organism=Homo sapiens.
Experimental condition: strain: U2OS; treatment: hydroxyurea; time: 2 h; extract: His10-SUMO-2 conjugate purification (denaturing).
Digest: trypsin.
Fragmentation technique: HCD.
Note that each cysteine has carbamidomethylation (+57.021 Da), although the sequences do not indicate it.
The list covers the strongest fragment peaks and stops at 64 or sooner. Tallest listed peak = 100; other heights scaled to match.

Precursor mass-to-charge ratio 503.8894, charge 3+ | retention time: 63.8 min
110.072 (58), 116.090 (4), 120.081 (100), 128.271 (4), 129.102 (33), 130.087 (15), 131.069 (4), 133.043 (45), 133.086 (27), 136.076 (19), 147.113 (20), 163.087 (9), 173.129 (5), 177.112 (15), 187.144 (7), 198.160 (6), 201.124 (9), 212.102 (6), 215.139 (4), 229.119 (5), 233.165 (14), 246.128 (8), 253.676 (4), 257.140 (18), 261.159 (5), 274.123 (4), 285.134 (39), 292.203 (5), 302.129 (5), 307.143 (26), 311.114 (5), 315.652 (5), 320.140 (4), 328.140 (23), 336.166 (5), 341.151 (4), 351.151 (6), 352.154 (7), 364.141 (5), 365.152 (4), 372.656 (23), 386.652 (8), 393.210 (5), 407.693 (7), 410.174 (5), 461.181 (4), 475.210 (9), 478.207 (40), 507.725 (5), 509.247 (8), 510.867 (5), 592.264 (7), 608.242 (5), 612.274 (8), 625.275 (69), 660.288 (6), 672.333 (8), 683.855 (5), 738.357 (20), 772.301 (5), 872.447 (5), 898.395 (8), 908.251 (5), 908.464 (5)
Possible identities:
* [+43.0058]-FHFHCLFGNCK (very high, 99%)
Modifications: carbamylation on the N-terminus; Elemental formula: C68H92N20O16S2; Calculated monoisotopic mass: 1508.6442 Da; Share of listed intensity explained: 70%; Stretches of unproven order: G8-N9
Assignments:
imm F	120.081
y5	625.275
imm H	110.072
imm C(cam)	133.043
y4	478.207
internal HF	285.134
y1-H2O	129.102
y2	307.143
b2	328.140
y1	147.113
y6	738.357
internal HF-CO	257.140
y1-NH3	130.087
internal LF-CO	233.165
a1	163.087
b3	475.210
internal CL-CO	246.128
b5++	386.652
b4	612.274
y7	898.395
y10++	660.288
internal LF	261.159
b5	772.301
y5-NH3	608.242
b7-H2O++	507.725
internal CL	274.123
y4-NH3	461.181